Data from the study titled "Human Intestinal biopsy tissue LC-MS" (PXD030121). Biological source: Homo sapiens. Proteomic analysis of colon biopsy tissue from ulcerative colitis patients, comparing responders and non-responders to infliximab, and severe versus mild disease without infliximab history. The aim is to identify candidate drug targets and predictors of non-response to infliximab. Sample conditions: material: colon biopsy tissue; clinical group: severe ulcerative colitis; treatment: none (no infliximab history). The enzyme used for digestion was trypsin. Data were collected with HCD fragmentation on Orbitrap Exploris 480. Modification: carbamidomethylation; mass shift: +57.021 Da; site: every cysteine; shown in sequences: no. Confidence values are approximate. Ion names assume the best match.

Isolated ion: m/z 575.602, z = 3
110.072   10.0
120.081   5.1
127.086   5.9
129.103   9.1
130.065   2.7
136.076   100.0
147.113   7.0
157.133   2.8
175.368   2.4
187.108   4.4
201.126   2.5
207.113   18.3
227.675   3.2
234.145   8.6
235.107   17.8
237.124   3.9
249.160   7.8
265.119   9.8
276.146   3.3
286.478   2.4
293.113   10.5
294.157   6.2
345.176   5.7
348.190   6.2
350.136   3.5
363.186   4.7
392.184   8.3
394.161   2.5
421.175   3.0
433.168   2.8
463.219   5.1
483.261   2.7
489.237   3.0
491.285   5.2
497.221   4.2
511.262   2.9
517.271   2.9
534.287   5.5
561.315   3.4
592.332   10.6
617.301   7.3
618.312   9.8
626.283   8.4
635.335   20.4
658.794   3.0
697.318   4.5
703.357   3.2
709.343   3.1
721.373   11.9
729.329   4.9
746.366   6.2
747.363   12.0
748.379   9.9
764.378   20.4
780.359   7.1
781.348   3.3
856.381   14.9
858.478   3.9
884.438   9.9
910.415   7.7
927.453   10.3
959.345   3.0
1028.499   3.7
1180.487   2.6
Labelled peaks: 147.11 [y(1) +K], 234.15 [y(2) +S], 363.19 [y(3) +E], 534.29 [y(4) +K[+43.0058]], 635.34 [y(5) +T], 764.38 [y(6) +E], 927.45 [y(7) +Y], 1028.50 [y(8) +T], 235.11 [b(2) +YA], 348.19 [b(3) +L], 511.26 [b(4) +Y], 626.28 [b(5) +D], 697.32 [b(6) +A], 129.10 [y(1)-H2O], 345.18 [y(3)-H2O], 618.31 [y(5)-NH3], 746.37 [y(6)-H2O], 747.36 [y(6)-NH3], 910.42 [y(7)-NH3], 780.36 [b(7)-H2O], 781.35 [b(13)-NH3 2+], 207.11 [a(2)], 483.26 [a(4)], 237.12 [internal TY-CO], 265.12 [internal TY], 293.11 [internal YE], 350.14 [internal YDA], 392.18 [internal LYD], 394.16 [internal TYE], 463.22 [internal ALYD], 136.08 [immonium Y]
Candidate: YALYDATYETK[+43.0058]ESK
How sure: 90%
Modifications: carbamylation on K11
Chemical formula: C77H113N17O28
Calculated monoisotopic mass: 1723.7941 Da
Share of listed intensity explained: 67%
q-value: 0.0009
Neutral mass: 1723.784 Da
Residues the ladder does not order: Y1-A2